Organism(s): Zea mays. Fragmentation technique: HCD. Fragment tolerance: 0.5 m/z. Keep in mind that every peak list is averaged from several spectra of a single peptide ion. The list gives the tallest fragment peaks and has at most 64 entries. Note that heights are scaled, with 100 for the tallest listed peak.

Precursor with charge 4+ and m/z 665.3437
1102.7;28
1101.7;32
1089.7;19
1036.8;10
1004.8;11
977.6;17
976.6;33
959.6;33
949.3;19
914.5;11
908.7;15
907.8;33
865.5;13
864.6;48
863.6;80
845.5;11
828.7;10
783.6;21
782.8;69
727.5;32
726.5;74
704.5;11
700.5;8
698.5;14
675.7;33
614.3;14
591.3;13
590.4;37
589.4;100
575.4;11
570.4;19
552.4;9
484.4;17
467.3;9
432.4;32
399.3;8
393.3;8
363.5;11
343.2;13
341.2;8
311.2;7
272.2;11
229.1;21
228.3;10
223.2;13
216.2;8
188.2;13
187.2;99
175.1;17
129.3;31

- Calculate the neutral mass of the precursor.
  Taking the proton mass 1.00728 off the m/z and then multiplying by 4 gives 2657.346 Da.

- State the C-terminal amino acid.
  Arginine [R].

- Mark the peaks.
  175.1 is y1+ | 187.2 is a2+ | 343.2 is b3+ | 393.3 is y3+ | 432.4 is y7++ | 552.4 is b5-H2O+ | 570.4 is b5+ | 589.4 is y5+ | 590.4 is y5+ iso1 | 675.7 is y11++ | 698.5 is b6+ | 726.5 is y6+ | 727.5 is y6+ iso1 | 782.8 is y13++ | 845.5 is b7+ | 863.6 is y7+ | 864.6 is y7+ iso1 | 907.8 is y15++ | 914.5 is b8-H2O+ | 959.6 is y8-NH3+ | 976.6 is y8+ | 977.6 is y8+ iso1 | 1089.7 is y9+ | 1101.7 is y18++

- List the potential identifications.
  TLQNLQM[Oxidation]SYVDLFLIHHPVSMR
Reliability: 0.99
Other candidates: none in contention

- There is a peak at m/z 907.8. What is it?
  It is y15++ at m/z 907.8: the last 15 residues (SYVDLFLIHHPVSMR), charge 2+.

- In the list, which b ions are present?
  b3, b5, b6 and b7.

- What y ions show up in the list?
  y1, y3, y5, y6, y7, y8, y9, y11, y13, y15 and y18.